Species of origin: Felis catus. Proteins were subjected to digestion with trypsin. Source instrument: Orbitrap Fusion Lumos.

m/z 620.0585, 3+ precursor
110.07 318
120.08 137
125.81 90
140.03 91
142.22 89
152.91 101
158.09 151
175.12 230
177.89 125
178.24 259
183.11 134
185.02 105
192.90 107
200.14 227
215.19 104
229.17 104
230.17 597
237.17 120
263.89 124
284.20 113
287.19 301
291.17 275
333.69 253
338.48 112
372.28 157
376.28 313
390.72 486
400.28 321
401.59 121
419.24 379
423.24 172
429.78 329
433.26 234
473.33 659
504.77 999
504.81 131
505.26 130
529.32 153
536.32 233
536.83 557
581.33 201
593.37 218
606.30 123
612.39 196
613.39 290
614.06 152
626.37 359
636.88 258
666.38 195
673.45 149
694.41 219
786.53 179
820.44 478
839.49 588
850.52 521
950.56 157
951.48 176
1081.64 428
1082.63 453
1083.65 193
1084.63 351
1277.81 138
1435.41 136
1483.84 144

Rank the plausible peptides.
{"[TMT6plex]-VK[TMT6plex]GDVDLSLPK[TMT6plex]": "98%"}

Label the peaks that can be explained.
ion	m/z
whole tag	230.17
y2++	237.17
y1	376.28
b4++	429.78
y2	473.33
b6++	536.83
b7++	593.37
parent-H2O+++	614.06
b8++	636.88
y4	673.45
y5	786.53

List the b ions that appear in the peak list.
b4, b6, b7 and b8.

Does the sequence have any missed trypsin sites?
The peptide has 1, after K2.